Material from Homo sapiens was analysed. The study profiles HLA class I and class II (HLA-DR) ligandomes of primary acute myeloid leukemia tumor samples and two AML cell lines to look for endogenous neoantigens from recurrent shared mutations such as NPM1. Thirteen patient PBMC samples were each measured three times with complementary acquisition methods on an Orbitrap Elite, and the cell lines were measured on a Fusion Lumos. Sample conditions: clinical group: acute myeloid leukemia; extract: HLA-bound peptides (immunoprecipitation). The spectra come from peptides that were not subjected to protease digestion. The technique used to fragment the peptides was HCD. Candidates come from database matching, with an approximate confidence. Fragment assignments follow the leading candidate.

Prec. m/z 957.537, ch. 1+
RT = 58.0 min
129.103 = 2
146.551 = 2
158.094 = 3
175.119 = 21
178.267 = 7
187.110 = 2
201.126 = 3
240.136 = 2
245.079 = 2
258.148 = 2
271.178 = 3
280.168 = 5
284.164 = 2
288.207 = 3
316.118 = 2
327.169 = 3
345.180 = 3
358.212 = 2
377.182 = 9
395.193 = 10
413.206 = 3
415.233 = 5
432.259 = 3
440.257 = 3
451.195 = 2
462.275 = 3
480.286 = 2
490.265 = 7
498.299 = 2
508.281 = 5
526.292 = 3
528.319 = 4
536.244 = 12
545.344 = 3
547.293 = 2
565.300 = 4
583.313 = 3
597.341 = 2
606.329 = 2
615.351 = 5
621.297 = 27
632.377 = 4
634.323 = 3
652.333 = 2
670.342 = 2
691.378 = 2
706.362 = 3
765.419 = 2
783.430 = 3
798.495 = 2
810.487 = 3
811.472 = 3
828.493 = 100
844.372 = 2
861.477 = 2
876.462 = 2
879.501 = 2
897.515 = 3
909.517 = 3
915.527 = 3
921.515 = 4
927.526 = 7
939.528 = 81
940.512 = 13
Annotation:
175.119 y1 +R
288.207 y2 +L
432.259 y4 +GS
545.344 y5 +L
632.377 y6 +S
828.493 y8 +PV
413.206 b4
526.292 b5 +L
583.313 b6 +G
670.342 b7 +S
783.430 b8 +L
415.233 y4-17
528.319 y5-17
615.351 y6-17
810.487 y8-18
811.472 y8-17
395.193 b4-18
508.281 b5-18
565.300 b6-18
652.333 b7-18
765.419 b8-18
498.299 a5
939.528 prec-18
940.512 prec-17
187.110 internal-VS
201.126 internal-SL
240.136 internal-SLG-18
258.148 internal-SLG
284.164 internal-PVS
345.180 internal-SLGS
First choice: EPVSLGSLR
Probability: 0.99
Monoisotopic mass: 956.5291 Da
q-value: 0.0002
Species: Homo sapiens
Observed mass: 956.530 Da